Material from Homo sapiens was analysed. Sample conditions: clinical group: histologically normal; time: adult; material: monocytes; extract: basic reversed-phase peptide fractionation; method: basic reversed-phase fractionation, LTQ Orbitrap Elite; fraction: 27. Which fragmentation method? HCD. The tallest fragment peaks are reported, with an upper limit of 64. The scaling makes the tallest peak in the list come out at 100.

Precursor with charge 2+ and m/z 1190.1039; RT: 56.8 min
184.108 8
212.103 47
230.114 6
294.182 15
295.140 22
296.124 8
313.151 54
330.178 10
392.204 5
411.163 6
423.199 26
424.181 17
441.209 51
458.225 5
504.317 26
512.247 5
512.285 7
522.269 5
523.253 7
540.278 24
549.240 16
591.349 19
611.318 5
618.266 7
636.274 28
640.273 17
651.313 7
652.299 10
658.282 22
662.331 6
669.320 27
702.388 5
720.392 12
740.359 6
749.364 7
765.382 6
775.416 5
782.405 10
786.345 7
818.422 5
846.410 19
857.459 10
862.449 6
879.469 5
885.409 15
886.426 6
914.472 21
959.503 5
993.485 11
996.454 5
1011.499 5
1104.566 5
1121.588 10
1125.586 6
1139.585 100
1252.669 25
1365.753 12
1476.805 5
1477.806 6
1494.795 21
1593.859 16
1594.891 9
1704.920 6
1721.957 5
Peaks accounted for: 294.18 = y(2), 504.32 = y(4), 591.35 = y(5), 720.39 = y(6), 857.46 = y(7), 914.47 = y(8), 1139.59 = y(10), 1252.67 = y(11), 1365.75 = y(12), 1494.80 = y(13), 1593.86 = y(14), 658.28 = b(6), 786.35 = b(7), 885.41 = b(8), 702.39 = y(6)-H2O, 1125.59 = y(20)-H2O 2+, 640.27 = b(6)-H2O, 886.43 = b(16)-NH3 2+, 184.11 = internal PN-CO, 212.10 = internal PN, 230.11 = internal TQ, 295.14 = internal PNT-H2O, 313.15 = internal PNT, 411.16 = internal GHES, 441.21 = internal PNTQ, 458.23 = internal TQVE, 540.28 = internal PNTQV, 549.24 = internal PQGHE, 636.27 = internal PQGHES, 669.32 = internal PNTQVE
Proposed sequence: (-17.03)-QYAPNTQVEILPQGHESPIFK
Conf.: confident, 99%
Other candidates: none found
Error: +1.1 ppm; Bonds covered: 12 of 20; Taxon: Homo sapiens; Neutral mass: 2378.193 Da; Order not shown by the fragments: Q1-T6, P12-Q13, P18-I19, F20-K21